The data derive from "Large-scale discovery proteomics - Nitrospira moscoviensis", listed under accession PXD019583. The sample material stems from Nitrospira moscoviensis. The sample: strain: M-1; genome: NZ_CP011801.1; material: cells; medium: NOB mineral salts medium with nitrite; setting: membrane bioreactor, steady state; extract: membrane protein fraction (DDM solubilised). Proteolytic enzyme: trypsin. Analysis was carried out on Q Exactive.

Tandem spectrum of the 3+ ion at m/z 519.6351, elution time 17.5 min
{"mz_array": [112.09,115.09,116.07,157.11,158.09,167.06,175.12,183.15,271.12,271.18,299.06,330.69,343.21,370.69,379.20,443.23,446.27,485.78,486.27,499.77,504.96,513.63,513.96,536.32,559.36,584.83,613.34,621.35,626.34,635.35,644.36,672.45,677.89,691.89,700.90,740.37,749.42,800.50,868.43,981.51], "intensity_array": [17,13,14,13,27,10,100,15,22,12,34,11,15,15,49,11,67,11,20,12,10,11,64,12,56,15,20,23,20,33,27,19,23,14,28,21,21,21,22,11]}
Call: RLSERDQLIGTLR (0.99)
Modifications: none
Monoisotopic mass: 1555.8794 Da
Error: +2.6 ppm
Share of listed intensity explained: 75%
Organism: Nitrospira moscoviensis
Order not shown by the fragments: S3-E4, R5-D6
Labelled peaks:
imm. R-NH3	112.09
y1-H2O	157.11
y1-NH3	158.09
y1	175.12
y2-NH3	271.18
b6-NH3++	370.69
b6++	379.20
b7++	443.23
y4	446.27
b4	486.27
b8++	499.77
parent-H2O+++	513.63
parent-NH3+++	513.96
y9++	536.32
y5	559.36
b10++	584.83
b11-H2O++	626.34
b11++	635.35
y11++	644.36
y6	672.45
b12++	691.89
y12++	700.90
b6-NH3	740.37
y7	800.50
b7-NH3	868.43
b8-NH3	981.51